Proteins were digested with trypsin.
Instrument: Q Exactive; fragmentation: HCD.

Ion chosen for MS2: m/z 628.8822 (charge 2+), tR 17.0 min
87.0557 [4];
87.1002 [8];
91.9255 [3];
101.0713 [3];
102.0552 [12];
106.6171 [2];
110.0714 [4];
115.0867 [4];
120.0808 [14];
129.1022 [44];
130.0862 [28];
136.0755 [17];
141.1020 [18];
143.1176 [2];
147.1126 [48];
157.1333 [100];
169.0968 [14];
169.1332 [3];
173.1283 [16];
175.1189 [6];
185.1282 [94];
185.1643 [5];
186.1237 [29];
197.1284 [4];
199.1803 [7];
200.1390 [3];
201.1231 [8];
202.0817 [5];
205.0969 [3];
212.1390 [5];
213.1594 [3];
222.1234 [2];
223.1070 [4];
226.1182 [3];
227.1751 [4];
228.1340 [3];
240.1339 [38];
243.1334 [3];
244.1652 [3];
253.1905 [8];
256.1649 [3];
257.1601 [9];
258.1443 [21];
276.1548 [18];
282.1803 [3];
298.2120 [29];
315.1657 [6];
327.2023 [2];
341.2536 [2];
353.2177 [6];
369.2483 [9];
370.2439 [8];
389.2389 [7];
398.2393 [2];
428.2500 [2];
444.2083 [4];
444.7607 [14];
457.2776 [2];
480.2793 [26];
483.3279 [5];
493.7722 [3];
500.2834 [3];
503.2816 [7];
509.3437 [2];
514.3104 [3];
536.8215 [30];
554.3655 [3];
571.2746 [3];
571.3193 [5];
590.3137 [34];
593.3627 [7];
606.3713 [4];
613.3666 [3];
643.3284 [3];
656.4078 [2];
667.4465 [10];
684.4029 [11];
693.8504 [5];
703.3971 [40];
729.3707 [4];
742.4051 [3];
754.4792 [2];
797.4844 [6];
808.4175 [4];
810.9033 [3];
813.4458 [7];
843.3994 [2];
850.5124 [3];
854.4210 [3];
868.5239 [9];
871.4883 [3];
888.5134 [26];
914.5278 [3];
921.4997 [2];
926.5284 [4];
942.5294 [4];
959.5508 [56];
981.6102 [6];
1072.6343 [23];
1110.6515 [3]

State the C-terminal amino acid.
Lysine, symbol K.

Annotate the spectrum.
147.1126 y1+, 276.1548 y2+, 389.2389 y3+, 503.2816 y4+, 590.3137 y5+, 703.3971 y6+, 888.5134 y7+, 444.7607 y7++, 959.5508 y8+, 480.2793 y8++, 1072.6343 y9+, 536.8215 y9++, 593.3627 y10++, 185.1282 b2+, 298.2120 b3+, 369.2483 b4+, 554.3655 b5+, 667.4465 b6+, 754.4792 b7+, 868.5239 b8+, 981.6102 b9+, 1110.6515 b10+, 129.1022 y1-H2O+, 130.0862 y1-NH3+, 258.1443 y2-H2O+, 871.4883 y7-NH3+, 942.5294 y8-NH3+, 850.5124 b8-H2O+, 157.1333 a2+, 341.2536 a4+, 173.1283 int(IS-CO), 199.1803 int(LI-CO), 200.1390 int(NL-CO), 201.1231 int(IS), 202.0817 int(SN), 227.1751 int(LI), 228.1340 int(NL), 243.1334 int(LE), 257.1601 int(AK[+57.0215]), 315.1657 int(ISN), 370.2439 int(IAK[+57.0215]), 428.2500 int(ISNL), 444.2083 int(SNLE), 457.2776 int(AK[+57.0215]IS), 483.3279 int(LIAK[+57.0215]), 500.2834 int(K[+57.0215]ISN), 87.0557 imm(N), 102.0552 imm(E)

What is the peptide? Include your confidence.
ALIAK[+57.0215]ISNLEK (prob. 90%)

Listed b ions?
b2, b3, b4, b5, b6, b7, b8, b9 and b10.

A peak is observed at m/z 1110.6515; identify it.
The annotation at m/z 1110.6515 is b10+, which stands for the first 10 residues (ALIAKISNLE), charge 1+.

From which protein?
Malic protein NAD-binding protein (Cthe_0344, A3DCA3, Acetivibrio thermocellus), residues 232 to 242.

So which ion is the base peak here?
m/z 157.1333 corresponds to a2+, i.e. the first 2 residues (AL), charge 1+, minus CO.